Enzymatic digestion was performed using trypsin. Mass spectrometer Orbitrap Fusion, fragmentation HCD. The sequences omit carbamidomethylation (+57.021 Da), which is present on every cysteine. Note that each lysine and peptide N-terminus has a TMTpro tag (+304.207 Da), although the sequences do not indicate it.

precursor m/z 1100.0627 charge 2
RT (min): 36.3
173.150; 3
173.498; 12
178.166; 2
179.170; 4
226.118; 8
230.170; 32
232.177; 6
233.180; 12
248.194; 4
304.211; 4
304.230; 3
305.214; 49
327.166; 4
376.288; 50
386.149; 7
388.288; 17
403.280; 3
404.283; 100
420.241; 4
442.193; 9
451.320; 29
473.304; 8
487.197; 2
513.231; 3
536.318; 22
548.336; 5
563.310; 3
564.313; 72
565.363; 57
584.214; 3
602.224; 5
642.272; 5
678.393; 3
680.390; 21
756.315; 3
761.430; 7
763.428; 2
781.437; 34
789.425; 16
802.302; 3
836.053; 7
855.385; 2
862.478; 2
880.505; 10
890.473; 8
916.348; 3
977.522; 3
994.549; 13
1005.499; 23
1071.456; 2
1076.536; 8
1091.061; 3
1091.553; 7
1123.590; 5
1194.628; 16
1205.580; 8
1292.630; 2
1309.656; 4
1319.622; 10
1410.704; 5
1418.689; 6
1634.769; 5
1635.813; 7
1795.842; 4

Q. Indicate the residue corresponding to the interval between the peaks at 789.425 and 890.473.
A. For a gap of 101.048, the match is threonine (T), with residue mass 101.048.

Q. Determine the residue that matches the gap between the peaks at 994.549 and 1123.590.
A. A residue mass of 129.043, that of glutamate (E), matches the observed gap of 129.041.

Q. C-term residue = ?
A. Lysine (K)

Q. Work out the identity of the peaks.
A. 451.320 (y1), 565.363 (y2), 680.390 (y3), 781.437 (y4), 880.505 (y5), 994.549 (y6), 1123.590 (y7), 1194.628 (y8), 1309.656 (y9), 1410.704 (y10), 1635.813 (y12), 1795.842 (y13), 404.283 (b1), 564.313 (b2), 789.425 (b4), 890.473 (b5), 1005.499 (b6), 1076.536 (b7), 1205.580 (b8), 1319.622 (b9), 1418.689 (b10), 1634.769 (b12), 548.336 (y2-NH3), 763.428 (y4-H2O), 977.522 (y6-NH3), 1292.630 (y9-NH3), 376.288 (a1), 536.318 (a2), 761.430 (a4), 862.478 (a5), 1091.061 (parent-H2O++), 1091.553 (parent-NH3++), 226.118 (int(PQ)), 327.166 (int(PQT)), 386.149 (int(CPQ)), 442.193 (int(PQTD)), 487.197 (int(CPQT)), 513.231 (int(PQTDA)), 642.272 (int(PQTDAE)), 305.214 (intact tag)

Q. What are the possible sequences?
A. VCPQTDAENVTDNK [almost certain]

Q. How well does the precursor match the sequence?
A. That is an error of -1.2 ppm, since the calculated m/z is 1100.0640.

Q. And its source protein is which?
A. Kinesin-like protein KIF21A (Kif21a, D3ZCG2), residues 239 to 252; it is shared, with other genes numbering 1.